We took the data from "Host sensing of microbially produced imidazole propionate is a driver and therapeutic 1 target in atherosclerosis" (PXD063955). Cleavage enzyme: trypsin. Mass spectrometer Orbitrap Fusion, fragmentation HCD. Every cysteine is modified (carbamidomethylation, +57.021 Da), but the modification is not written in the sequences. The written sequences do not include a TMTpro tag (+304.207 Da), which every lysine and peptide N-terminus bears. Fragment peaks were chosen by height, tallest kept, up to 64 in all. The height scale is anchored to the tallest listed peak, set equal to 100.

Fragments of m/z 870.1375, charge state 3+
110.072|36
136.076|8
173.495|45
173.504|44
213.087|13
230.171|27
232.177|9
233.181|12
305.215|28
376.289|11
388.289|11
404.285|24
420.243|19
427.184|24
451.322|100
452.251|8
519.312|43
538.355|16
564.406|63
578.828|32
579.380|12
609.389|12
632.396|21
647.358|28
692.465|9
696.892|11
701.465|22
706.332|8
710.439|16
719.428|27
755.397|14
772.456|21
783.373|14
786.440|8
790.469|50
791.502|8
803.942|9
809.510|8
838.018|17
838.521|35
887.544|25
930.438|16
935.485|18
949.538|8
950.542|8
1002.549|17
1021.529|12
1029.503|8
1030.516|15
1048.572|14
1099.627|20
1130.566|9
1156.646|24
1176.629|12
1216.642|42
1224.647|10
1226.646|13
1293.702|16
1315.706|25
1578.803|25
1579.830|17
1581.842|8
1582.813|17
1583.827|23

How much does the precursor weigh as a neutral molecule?
Applying (m/z − 1.00728) × 3 yields 2607.391 Da.

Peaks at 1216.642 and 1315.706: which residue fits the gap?
The spacing of 99.064 matches valine (V), whose residue mass is 99.068.

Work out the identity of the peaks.
451.322 y1, 564.406 y2, 790.469 b5, 519.312 b2, 1216.642 b9, 110.072 Imm-H, 578.828 y7 2+, 305.215 intact tag, 647.358 y8 2+, 719.428 b4, 1315.706 b10, 887.544 y4, 427.184 internal PDVD, 1156.646 y7, 404.285 b1, 701.465 y3, 632.396 b3, 772.456 b5-H2O, 1099.627 y6, 1002.549 b7, 1293.702 y8, 755.397 b12 2+, 213.087 internal PD, 696.892 y9 2+, 376.289 a1, 803.942 y11 2+

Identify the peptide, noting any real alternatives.
VDISAPDVDVHGPDWHLK
Posterior probability: 0.99
Lower-ranked matches: none found
Apparently also in the isolation window: DMTMFVTASK, 2+, precursor 869.97. Ions: 538.355 y2, 609.389 y3, 710.439 y4, 783.373 b4, 809.510 y5, 930.438 b5, 1130.566 b7